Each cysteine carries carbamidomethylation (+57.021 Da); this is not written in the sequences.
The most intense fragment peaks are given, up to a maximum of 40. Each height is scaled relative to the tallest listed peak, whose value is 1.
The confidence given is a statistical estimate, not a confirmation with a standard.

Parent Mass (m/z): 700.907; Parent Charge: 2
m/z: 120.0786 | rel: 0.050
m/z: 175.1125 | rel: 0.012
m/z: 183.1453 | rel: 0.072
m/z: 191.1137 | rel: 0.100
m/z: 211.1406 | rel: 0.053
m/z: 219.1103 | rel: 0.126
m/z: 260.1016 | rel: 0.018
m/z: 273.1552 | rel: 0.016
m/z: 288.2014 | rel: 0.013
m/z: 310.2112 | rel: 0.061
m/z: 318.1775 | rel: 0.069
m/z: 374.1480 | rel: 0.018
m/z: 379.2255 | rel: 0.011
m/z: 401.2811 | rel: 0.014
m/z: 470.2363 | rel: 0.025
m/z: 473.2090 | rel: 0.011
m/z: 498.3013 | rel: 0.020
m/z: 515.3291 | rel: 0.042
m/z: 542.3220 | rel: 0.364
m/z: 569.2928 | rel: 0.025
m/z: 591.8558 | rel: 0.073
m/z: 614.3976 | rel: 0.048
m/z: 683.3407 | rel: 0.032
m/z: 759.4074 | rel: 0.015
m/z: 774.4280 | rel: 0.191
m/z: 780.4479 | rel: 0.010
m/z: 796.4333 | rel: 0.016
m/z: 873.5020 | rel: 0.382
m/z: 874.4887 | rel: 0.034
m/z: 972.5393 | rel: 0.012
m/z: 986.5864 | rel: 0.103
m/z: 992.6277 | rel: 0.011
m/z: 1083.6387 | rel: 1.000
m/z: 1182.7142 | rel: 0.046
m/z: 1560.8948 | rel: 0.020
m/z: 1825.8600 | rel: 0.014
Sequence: AFVPIVCVNLLR
How sure: 99%
PTMs: only the fixed ones | Elemental formula: C65H109N17O15S | Calculated mass: 1399.8010 Da | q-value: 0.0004 | Neutral mass: 1399.799 Da | Order not shown by the fragments: A1-F2, L11-R12
Peak annotations:
immonium F 120.08
b2 219.11
y2 288.20
internal-VPI 310.21
b3 318.18
internal-CVN 374.15
y3 401.28
y4-NH3 498.30
y4 515.33
y9++ 542.32
y10++ 591.86
y5 614.40
y6 774.43
y7 873.50
y8 986.59
y9 1083.64
y10 1182.71

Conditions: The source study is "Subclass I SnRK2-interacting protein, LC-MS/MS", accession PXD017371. The sample was prepared from Arabidopsis thaliana. The sample: material: seedlings, GFP immunoprecipitate; extract: anti-GFP co-immunoprecipitation. The proteins had been digested by trypsin. Mass spectrometer used: TripleTOF 5600.